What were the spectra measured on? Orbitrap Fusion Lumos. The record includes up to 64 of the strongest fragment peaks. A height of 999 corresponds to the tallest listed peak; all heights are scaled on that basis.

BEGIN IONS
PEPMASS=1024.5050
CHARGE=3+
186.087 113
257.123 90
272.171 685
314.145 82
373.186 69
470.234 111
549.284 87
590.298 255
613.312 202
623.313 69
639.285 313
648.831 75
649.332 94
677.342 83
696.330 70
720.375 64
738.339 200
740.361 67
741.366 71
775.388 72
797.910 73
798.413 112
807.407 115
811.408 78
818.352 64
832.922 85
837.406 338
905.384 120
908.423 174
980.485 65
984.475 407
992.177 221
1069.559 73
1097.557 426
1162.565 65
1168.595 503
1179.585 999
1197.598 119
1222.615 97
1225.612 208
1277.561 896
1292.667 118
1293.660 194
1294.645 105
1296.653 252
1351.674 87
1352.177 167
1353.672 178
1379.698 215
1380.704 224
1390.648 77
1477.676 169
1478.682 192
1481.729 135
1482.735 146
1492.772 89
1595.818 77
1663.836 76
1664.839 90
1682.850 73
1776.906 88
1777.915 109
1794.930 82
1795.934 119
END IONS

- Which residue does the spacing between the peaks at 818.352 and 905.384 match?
  Gap of 87.032 observed, consistent with residue mass 87.032 for serine (S).

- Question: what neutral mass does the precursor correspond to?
  3070.493 Da; that is (m/z − 1.00728) times 3.

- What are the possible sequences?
  AALETHDVFLAGAGQLSLPFQSHIES[Phospho]PR
Confidence: confident

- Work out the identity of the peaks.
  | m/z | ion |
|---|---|
| 186.087 | internal GQ |
| 257.123 | internal AGQ |
| 272.171 | y2 |
| 314.145 | internal GAGQ |
| 373.186 | internal PFQ |
| 470.234 | y4-H3PO4 |
| 549.284 | b10^2 |
| 590.298 | y10-H3PO4^2 |
| 613.312 | b12^2 |
| 623.313 | b6 |
| 639.285 | y10^2 |
| 648.831 | b13^2 |
| 649.332 | b13^2+i |
| 677.342 | b14^2 |
| 720.375 | y6-H3PO4 |
| 738.339 | b7 |
| 741.366 | b15^2 |
| 797.910 | b16^2 |
| 798.413 | b16^2+i |
| 807.407 | y7-H3PO4 |
| 818.352 | y6 |
| 832.922 | b17-NH3^2 |
| 837.406 | b8 |
| 905.384 | y7 |
| 984.475 | b9 |
| 1069.559 | a10 |
| 1097.557 | b10 |
| 1168.595 | b11 |
| 1179.585 | y10-H3PO4 |
| 1225.612 | b12 |
| 1277.561 | y10 |
| 1292.667 | y11-H3PO4 |
| 1296.653 | b13 |
| 1351.674 | b26-H3PO4^2 |
| 1352.177 | b26-H3PO4^2+i |
| 1353.672 | b14 |
| 1379.698 | y12-H3PO4 |
| 1380.704 | y12-H3PO4+i |
| 1390.648 | y11 |
| 1477.676 | y12 |
| 1478.682 | y12+i |
| 1481.729 | b15 |
| 1482.735 | b15+i |
| 1492.772 | y13-H3PO4 |
| 1663.836 | b17-H2O |
| 1664.839 | b17-H2O+i |
| 1776.906 | b18-H2O |
| 1777.915 | b18-NH3 |
| 1794.930 | b18 |
| 1795.934 | b18+i |

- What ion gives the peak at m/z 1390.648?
  At m/z 1390.648: y11, corresponding to the last 11 residues (LPFQSHIESPR), charge 1+.